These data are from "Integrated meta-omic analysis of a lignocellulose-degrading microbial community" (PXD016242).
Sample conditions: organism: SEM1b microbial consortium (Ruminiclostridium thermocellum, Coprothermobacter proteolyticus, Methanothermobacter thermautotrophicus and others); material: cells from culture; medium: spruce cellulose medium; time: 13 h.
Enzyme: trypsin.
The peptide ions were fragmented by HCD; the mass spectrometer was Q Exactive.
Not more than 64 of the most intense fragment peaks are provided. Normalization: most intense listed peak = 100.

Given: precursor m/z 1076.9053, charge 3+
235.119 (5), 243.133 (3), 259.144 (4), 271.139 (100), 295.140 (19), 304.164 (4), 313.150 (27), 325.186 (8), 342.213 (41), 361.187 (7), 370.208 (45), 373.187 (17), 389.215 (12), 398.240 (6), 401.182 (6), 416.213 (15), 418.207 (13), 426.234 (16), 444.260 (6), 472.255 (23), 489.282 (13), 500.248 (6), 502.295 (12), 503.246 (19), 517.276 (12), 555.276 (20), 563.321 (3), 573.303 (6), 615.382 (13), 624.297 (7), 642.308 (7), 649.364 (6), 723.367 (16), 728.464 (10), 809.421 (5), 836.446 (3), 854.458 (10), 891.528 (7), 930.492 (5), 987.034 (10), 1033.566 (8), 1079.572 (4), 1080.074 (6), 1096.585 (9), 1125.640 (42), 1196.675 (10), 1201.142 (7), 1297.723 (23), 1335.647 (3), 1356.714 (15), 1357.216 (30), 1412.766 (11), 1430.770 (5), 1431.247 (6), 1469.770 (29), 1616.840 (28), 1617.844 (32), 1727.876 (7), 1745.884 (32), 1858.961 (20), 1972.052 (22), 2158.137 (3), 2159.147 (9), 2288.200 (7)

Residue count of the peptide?
The peptide is 29 residues long.

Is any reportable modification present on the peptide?
Negative.

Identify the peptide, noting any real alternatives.
GVNVFPSQIESVLLEFGDTAPHYLLIVDR
How sure: confident, 99%

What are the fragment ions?
235.119  int. PH
243.133  int. IE
271.139  b3
295.140  int. PSQ-H2O
313.150  int. PSQ
342.213  a4
361.187  int. NVF
370.208  b4
389.215  y3
426.234  int. PSQI
489.282  a5
500.248  b5-NH3
502.295  y4
517.276  b5
555.276  int. PSQIE
563.321  y9++
615.382  y5
642.308  int. PSQIES
649.364  y11++
728.464  y6
891.528  y7
1079.572  y19++
1080.074  y19++ isotope
1125.640  y9
1196.675  y10
1297.723  y11
1356.714  y24++
1357.216  y24++ isotope
1469.770  y13
1616.840  y14
1617.844  y14 isotope
1727.876  y15-H2O
1745.884  y15
1858.961  y16
1972.052  y17
2158.137  y19
2159.147  y19 isotope